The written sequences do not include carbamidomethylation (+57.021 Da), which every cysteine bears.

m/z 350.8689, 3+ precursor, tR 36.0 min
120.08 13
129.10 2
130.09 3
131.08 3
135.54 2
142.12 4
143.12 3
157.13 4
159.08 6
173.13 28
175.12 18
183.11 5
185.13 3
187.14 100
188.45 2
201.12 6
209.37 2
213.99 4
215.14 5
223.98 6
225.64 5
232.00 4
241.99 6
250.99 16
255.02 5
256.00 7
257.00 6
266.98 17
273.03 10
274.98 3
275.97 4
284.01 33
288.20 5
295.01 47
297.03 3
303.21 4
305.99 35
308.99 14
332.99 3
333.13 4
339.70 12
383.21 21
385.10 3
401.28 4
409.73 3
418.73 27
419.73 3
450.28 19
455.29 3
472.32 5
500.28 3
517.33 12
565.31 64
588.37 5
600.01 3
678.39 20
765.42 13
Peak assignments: 175.12 y1 +R | 303.21 y2 +K | 450.28 y3 +F | 225.64 y3^2+ | 565.31 y4 +D | 678.39 y5 +I | 339.70 y5^2+ | 765.42 y6 +S | 383.21 y6^2+ | 418.73 y7^2+ +A | 215.14 b2 +TI | 409.73 y7-18^2+ | 187.14 a2 | 131.08 internal AS-28 | 157.13 internal IA-28 | 159.08 internal AS | 173.13 internal SI-28 | 183.11 internal SI-18 | 185.13 internal IA | 201.12 internal SI | 120.08 imm. F
Plausible peptides:
- TIASIDFKR, probability 0.99
Modifications: none | Molecular formula: C47H79N13O14 | Calculated mass: 1049.5869 Da | Cleavages seen: 7 of 8 | From protein: Survival motor neuron protein (SMN1, Q16637) | Species: Homo sapiens | Measured neutral mass: 1049.585 Da

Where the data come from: Species of origin: Homo sapiens. Fragmentation type: HCD.